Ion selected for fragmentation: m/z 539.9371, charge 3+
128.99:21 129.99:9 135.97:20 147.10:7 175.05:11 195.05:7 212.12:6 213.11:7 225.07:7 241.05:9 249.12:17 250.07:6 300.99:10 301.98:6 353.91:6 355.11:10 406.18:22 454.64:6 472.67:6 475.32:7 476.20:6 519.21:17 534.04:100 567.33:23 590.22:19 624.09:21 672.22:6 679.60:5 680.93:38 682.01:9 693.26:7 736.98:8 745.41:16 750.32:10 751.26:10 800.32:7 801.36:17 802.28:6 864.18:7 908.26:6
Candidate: QENIRINGCAIQCR
Estimated probability: 99%
Modified residues: none | Theoretical neutral mass: 1616.7875 Da | Share of listed intensity explained: 58% | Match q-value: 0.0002 | Measured neutral mass: 1616.789 Da | Order not shown by the fragments: R5-I6, Q12-C13
Fragment assignments: 175.05: y1 | 241.05: b2-NH3 | 355.11: b3-NH3 | 406.18: y3 | 519.21: y4 | 534.04: precursor-H2O+++ | 567.33: y10++ | 590.22: y5 | 624.09: y11++ | 680.93: y12++ | 693.26: y6 | 745.41: y13++ | 750.32: y7 | 864.18: y8

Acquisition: The sample was sourced from Xenopus laevis. Recorded for this sample: material: egg extract; extract: biotinylated H3.3 N-terminal tail peptide pull-down, streptavidin beads. The enzyme used for digestion was trypsin. The peptide ions were fragmented by HCD; the mass spectrometer was Orbitrap Fusion. Low-resolution MS/MS; allow 0.5 m/z on fragment masses.